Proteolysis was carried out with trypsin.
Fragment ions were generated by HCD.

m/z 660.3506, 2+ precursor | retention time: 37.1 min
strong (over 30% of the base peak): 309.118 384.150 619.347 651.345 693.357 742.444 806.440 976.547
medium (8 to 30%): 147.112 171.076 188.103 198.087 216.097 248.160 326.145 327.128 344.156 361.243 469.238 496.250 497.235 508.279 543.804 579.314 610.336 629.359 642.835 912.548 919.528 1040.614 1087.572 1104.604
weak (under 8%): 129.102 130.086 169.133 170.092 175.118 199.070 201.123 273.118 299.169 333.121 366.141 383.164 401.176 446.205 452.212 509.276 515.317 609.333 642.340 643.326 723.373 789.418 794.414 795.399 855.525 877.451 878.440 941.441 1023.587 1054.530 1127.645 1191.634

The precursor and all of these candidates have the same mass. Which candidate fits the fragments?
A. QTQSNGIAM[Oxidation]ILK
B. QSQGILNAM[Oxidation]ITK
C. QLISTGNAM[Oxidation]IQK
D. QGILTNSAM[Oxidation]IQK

Choose B, QSQGILNAM[Oxidation]ITK. The matched b and y ions number 2 for A, 14 for B, 3 for C and 4 for D.

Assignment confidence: almost certain
What each peak is: 129.102 -> y1-18, 130.086 -> y1-17, 147.112 -> y1, 188.103 -> a2, 198.087 -> b2-18, 199.070 -> b2-17, 216.097 -> b2, 248.160 -> y2, 273.118 -> internal-SQG, 299.169 -> internal-QGI, 326.145 -> b3-18, 327.128 -> b3-17, 333.121 -> internal-NAM[Oxidation], 344.156 -> b3, 361.243 -> y3, 383.164 -> b4-18, 384.150 -> b4-17, 401.176 -> b4, 446.205 -> internal-LNAM[Oxidation], 496.250 -> b5-18, 497.235 -> b5-17, 508.279 -> y4, 515.317 -> y5-64, 543.804 -> y10-18^2+, 579.314 -> y5, 609.333 -> b6-18, 629.359 -> y6-64, 651.345 -> precursor-18^2+, 693.357 -> y6, 723.373 -> b7-18, 742.444 -> y7-64, 789.418 -> y7-17, 794.414 -> b8-18, 795.399 -> b8-17, 806.440 -> y7, 855.525 -> y8-64, 912.548 -> y9-64, 919.528 -> y8, 941.441 -> b9-18, 976.547 -> y9, 1054.530 -> b10-18, 1087.572 -> y10-17, 1104.604 -> y10, 1127.645 -> y11-64, 1191.634 -> y11